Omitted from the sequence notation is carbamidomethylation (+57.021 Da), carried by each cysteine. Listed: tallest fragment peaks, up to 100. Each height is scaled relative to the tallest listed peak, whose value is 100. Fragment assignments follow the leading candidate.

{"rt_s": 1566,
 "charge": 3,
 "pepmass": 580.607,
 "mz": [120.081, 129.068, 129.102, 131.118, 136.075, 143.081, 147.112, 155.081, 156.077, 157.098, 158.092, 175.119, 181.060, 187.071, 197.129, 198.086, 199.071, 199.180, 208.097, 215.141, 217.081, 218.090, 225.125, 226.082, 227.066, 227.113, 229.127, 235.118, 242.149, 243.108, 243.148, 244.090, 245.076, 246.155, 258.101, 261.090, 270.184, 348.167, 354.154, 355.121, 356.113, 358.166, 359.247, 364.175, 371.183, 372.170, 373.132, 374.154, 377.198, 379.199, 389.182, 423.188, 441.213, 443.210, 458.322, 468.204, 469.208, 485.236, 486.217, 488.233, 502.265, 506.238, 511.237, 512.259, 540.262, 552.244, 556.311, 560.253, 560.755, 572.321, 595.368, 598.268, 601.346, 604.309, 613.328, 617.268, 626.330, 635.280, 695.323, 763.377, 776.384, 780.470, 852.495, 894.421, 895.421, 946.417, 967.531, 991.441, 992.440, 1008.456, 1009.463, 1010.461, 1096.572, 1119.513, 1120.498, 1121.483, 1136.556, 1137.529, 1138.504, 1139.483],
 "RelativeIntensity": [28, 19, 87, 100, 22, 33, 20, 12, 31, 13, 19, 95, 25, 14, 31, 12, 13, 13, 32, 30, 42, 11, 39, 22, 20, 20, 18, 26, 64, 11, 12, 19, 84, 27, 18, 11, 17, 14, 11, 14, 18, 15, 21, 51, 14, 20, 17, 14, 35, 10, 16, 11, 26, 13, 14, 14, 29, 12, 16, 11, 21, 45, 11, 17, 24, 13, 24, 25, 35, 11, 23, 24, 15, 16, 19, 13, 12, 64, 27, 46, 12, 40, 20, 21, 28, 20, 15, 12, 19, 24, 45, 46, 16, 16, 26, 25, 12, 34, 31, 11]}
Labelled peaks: 156.077 y1 +H, 227.113 y2 +A, 364.175 y3 +H, 511.237 y4 +F, 598.268 y5 +S, 695.323 y6 +P, 348.167 y6^2, 1139.483 y10, 389.182 b3 +KME, 502.265 b4 +I, 601.346 b5 +V, 946.417 b8 +DDD, 776.384 y7-H2O, 1121.483 y10-H2O, 485.236 b4-NH3, 120.081 imm. F
ID: KMEIVDDDVPSFHAH, probability 0.90
Calculated monoisotopic mass: 1738.7985 Da; Protein: Beta-crystallin B2 (Crybb2, P62696); Protein positions: 121-135

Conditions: The material is from Mus musculus. The sample: strain: C57BL/6J; material: retina; extract: global proteome (no glycan enrichment). Proteins were subjected to digestion with trypsin. Spectra from LTQ Orbitrap Velos, fragmentation method HCD.